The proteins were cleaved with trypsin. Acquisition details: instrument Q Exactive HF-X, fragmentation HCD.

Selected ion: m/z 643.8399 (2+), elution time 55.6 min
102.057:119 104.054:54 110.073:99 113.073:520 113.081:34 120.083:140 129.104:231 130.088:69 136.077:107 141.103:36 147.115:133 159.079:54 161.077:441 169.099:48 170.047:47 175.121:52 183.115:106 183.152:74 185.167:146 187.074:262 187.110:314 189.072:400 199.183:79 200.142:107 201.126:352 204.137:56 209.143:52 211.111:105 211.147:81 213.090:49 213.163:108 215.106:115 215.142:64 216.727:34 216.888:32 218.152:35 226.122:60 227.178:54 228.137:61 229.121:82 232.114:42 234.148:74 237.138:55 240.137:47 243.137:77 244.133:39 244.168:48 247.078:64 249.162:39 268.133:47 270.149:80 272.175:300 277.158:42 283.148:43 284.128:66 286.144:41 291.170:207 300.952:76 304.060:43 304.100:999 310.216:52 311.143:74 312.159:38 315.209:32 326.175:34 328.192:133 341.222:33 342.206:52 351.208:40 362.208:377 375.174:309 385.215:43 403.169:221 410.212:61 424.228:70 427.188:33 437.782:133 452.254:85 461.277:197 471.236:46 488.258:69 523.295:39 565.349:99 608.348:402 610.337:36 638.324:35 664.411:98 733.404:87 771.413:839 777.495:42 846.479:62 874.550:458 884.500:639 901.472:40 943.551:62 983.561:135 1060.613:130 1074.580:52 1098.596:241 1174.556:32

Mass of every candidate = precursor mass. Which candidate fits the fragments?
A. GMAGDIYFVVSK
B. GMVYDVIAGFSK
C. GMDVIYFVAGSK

C, which is GMDVIYFVAGSK.

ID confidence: probable
Fragment ions: imm. M = 104.054, imm. F = 120.083, y1-H2O+ = 129.104, y1-NH3+ = 130.088, imm. Y = 136.077, y1+ = 147.115, a2+ = 161.077, int(VI-CO) = 185.167, int(DV-CO) = 187.110, b2+ = 189.072, int(VI) = 213.163, int(DV) = 215.106, int(VAG) = 228.137, y2+ = 234.148, int(MD) = 247.078, int(IY-CO) = 249.162, int(IY) = 277.158, int(YF-CO) = 283.148, y3+ = 291.170, b3+ = 304.100, int(YF) = 311.143, int(DVI) = 328.192, y4+ = 362.208, a4+ = 375.174, b4+ = 403.169, int(YFV) = 410.212, int(IYF) = 424.228, y5+ = 461.277, int(VIYF) = 523.295, y6+ = 608.348, y7+ = 771.413, y8+ = 884.500, y9+ = 983.561, y10+ = 1098.596